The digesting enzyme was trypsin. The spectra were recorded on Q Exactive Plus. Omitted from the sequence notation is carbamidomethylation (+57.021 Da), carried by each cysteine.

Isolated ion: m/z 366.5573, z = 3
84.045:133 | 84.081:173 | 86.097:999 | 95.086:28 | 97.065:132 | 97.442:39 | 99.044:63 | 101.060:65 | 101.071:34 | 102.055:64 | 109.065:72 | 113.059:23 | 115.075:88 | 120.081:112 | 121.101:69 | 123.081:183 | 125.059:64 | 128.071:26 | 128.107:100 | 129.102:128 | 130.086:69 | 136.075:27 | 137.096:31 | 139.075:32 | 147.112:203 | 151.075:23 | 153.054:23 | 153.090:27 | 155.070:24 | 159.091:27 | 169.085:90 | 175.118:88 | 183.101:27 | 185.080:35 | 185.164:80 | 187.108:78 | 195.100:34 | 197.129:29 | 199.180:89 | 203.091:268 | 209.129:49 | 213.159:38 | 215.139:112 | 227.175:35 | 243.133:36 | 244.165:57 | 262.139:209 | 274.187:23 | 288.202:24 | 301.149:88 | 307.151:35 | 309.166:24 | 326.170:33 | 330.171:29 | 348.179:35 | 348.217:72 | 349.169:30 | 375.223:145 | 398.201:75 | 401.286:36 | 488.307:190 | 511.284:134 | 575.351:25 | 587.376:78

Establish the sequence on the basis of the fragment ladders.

The precursor sits at m/z 366.5573 with charge 3+, so the neutral mass is 1096.650 Da.

The y-ion series, read from the C-terminus, with a start of 19.018 (water plus a proton):
y1 147.112: +128.094 = K
y2 262.139: +115.027 = D
y3 375.223: +113.084 = L/I
y4 488.307: +113.084 = L/I
y5 587.376: +99.069 = V
Subtracting the last y ion from MH+: 510.28 = an open gap

Here is the b series, read from the N-terminus and starting from a proton (1.007):
b? 301.149: +300.142 = possibly H + Y, or N + W
b? 398.201: +97.052 = P
b? 511.284: +113.083 = L/I

These singly charged ions give only part of the sequence: [300.142 Da]PLVLLDK. I and L are not distinguished.

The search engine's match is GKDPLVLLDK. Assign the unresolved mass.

GKD accounts for the 300.142 gap (calc. 300.143).
Total: 1096.649 Da calculated, 1096.650 Da from the precursor.

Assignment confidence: 0.99
Peak labels: 84.08: imm(K-NH3), 86.10: imm(L/I), 129.10: y1-H2O, 130.09: y1-NH3, 147.11: y1, 262.14: y2, 301.15: b3, 326.17: int(DPL), 375.22: y3, 398.20: b4, 488.31: y4, 511.28: b5, 587.38: y5